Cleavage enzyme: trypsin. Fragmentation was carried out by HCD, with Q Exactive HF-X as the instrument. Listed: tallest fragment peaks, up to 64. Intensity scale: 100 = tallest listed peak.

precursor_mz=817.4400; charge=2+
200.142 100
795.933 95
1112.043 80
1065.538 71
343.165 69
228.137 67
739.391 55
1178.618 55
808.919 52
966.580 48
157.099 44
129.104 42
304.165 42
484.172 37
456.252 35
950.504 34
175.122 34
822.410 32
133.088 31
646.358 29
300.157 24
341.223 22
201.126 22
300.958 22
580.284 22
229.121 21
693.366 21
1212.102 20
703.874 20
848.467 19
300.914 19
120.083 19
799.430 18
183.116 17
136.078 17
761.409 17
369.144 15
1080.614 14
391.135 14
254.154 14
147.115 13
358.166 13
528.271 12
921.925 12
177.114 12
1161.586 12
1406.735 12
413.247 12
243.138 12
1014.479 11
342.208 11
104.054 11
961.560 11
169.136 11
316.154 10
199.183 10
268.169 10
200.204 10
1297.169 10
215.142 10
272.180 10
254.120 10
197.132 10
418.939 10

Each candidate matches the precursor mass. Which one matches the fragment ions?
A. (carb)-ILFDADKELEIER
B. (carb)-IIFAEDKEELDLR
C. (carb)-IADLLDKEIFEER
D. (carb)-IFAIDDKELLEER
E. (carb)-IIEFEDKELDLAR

(carb)-IADLLDKEIFEER, listed as C. Matched b and y ions per candidate: 4 for A, 3 for B, 16 for C, 4 for D and 3 for E.

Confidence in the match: high
Fragment matches:
120.083	imm(F)
129.104	a1
157.099	b1
175.122	y1
200.142	a2
201.126	int. DL-CO
215.142	int. EI-CO
228.137	b2
229.121	int. DL
243.138	int. EI
300.157	int. ADL
304.165	y2
342.208	int. DLL
343.165	b3
413.247	int. ADLL
456.252	b4
580.284	y4
646.358	y10++
693.366	y5
703.874	y11++
739.391	y12++
808.919	parent-NH3++
822.410	y6
950.504	y7
1065.538	y8
1161.586	y9-NH3
1178.618	y9
1406.735	y11